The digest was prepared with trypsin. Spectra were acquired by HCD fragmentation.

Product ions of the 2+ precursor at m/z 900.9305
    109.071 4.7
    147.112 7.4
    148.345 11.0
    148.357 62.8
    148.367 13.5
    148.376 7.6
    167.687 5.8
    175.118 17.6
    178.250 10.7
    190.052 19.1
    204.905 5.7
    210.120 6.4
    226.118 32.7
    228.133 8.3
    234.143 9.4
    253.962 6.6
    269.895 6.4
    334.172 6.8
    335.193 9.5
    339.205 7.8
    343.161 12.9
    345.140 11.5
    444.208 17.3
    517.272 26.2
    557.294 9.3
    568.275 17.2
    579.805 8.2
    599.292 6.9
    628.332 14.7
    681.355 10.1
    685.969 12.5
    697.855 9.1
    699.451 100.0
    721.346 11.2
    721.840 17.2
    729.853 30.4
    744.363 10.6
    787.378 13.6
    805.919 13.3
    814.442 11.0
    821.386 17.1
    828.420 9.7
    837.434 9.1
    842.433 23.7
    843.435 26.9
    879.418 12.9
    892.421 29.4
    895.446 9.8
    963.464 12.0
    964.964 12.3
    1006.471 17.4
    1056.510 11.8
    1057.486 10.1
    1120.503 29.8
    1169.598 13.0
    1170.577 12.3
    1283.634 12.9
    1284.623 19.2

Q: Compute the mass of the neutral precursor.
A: Multiplying (m/z − 1.00728) by 2 gives a neutral mass of 1799.846 Da.

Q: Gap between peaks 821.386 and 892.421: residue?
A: Here the gap is 71.035, a match for alanine (A) with its residue mass of 71.037.

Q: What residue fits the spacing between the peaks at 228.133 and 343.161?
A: It works out to 115.028, which fits aspartate (D) (residue mass 115.027).

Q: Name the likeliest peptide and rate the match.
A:
  INDPQLNNAGNENM(ox)IK | very high, 99%

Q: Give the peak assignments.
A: y13^2 (729.853) | y10 (1120.503) | y8 (892.421) | y9 (1006.471) | b5 (568.275) | y7 (821.386) | y14^2 (787.378) | y11-CH4SO (1169.598) | b3 (343.161) | b9-NH3 (963.464) | y10-CH4SO (1056.510) | y13-NH3^2 (721.346) | b6 (681.355) | y8-CH4SO (828.420) | y13-CH4SO^2 (697.855) | b2 (228.133) | internal PQL (339.205) | y1 (147.112) | b2-H2O (210.120)

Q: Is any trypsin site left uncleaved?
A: No missed cleavages.

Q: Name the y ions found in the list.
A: y1, y7, y8, y9, y10, y13 and y14.

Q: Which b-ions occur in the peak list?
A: b2, b3, b5 and b6.